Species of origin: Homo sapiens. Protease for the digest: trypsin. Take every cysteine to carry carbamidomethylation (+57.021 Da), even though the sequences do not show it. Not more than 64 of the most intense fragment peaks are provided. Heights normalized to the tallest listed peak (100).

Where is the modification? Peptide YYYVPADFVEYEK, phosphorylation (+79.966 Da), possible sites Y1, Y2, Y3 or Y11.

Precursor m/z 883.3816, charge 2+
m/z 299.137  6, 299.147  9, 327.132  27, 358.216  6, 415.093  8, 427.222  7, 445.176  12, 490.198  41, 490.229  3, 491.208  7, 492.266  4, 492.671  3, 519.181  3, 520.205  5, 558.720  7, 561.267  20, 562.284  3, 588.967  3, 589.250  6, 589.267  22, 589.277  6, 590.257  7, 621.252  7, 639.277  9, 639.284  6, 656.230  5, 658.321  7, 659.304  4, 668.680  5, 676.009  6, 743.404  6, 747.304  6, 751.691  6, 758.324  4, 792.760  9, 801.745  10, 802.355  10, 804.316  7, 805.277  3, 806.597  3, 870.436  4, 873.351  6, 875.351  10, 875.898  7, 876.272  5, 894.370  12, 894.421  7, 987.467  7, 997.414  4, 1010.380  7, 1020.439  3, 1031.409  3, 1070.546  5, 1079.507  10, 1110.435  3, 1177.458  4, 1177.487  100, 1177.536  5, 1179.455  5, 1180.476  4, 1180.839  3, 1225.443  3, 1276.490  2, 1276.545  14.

Placement on Y11 fits b3 at 490.198, b4 at 589.267 and y9 at 1177.487; placement on Y3 does not. b2 at 327.132, b3 at 490.198 and y9 at 1177.487 can be matched with the modification on Y11, but not with it on Y2. b2 at 327.132, b3 at 490.198 and y9 at 1177.487 can be explained by Y11 but not by Y1. The position is Y11, as in YYYVPADFVEY[+79.9663]EK.

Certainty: 0.90
Peak assignments:
| m/z | ion |
|---|---|
| 299.137 | a2 |
| 327.132 | b2 |
| 490.198 | b3 |
| 519.181 | y3 |
| 589.250 | y9++ |
| 589.267 | b4 |
| 659.304 | int PADFVE |
| 747.304 | y5 |
| 894.370 | y6 |
| 1177.487 | y9 |
| 1276.545 | y10 |